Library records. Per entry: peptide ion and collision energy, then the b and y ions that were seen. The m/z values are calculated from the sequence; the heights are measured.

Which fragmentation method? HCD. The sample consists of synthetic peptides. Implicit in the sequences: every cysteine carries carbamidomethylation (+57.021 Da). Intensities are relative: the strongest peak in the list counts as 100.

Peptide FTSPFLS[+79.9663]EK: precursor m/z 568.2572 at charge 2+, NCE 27
[147.113]=9 <y1>
[249.123]=68 <b2>
[276.155]=4 <y2>
[336.155]=4 <b3>
[352.157]=2 <y5^2>
[400.683]=21 <y6^2>
[443.154]=10 <y3>
[444.199]=23 <y7^2>
[580.277]=2 <b5>
[703.306]=12 <y5>
[800.359]=81 <y6>
[887.391]=100 <y7>
[988.439]=24 <y8>

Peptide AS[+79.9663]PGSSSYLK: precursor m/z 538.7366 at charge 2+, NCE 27
[147.113]=21 <y1>
[239.043]=27 <b2>
[260.197]=8 <y2>
[419.719]=100 <y8^2>
[423.260]=3 <y3>
[510.292]=7 <y4>
[597.324]=18 <y5>
[684.356]=20 <y6>
[741.378]=85 <y7>
[838.430]=55 <y8>

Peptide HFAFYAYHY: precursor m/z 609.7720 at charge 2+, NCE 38
[182.081]=13 <y1>
[285.135]=76 <b2>
[319.140]=100 <y2>
[356.172]=20 <b3>
[482.203]=14 <y3>
[503.240]=17 <b4>
[519.235]=7 <b8^2>
[553.241]=8 <y4>
[666.303]=15 <b5>
[716.304]=4 <y5>
[737.341]=23 <b6>
[863.372]=2 <y6>
[900.404]=6 <b7>
[934.409]=3 <y7>
[1081.478]=2 <y8>

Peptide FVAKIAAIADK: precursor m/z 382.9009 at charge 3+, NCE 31
[147.113]=50 <y1>
[223.634]=3 <y4^2>
[247.144]=22 <b2>
[262.140]=54 <y2>
[318.181]=5 <b3>
[333.177]=93 <y3>
[415.261]=37 <y8^2>
[446.261]=42 <y4>
[450.779]=29 <y9^2>
[500.314]=14 <y10^2>
[517.298]=44 <y5>
[559.360]=7 <b5>
[588.335]=88 <y6>
[630.397]=8 <b6>
[701.419]=100 <y7>
[829.514]=10 <y8>
[900.551]=4 <y9>

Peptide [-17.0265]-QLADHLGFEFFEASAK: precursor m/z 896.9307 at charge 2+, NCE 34
[147.113]=31 <y1>
[218.150]=23 <y2>
[225.123]=6 <b2>
[305.182]=29 <y3>
[376.219]=33 <y4>
[505.262]=13 <y5>
[548.246]=100 <b5>
[652.330]=13 <y6>
[661.330]=29 <b6>
[691.841]=4 <y12^2>
[718.352]=22 <b7>
[799.398]=10 <y7>
[865.420]=11 <b8>
[928.441]=5 <y8>
[994.463]=26 <b9>
[1075.510]=5 <y9>
[1132.531]=40 <y10>
[1141.531]=21 <b10>
[1245.615]=15 <y11>
[1288.600]=9 <b11>
[1417.642]=8 <b12>

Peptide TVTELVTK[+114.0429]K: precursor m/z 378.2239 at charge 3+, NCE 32
[147.113]=14 <y1>
[201.123]=44 <b2>
[302.171]=11 <b3>
[389.251]=47 <y2>
[431.214]=16 <b4>
[490.298]=100 <y3>
[516.308]=3 <y8^2>
[544.298]=4 <b5>
[589.367]=36 <y4>
[702.451]=42 <y5>
[831.493]=6 <y6>
[932.541]=2 <y7>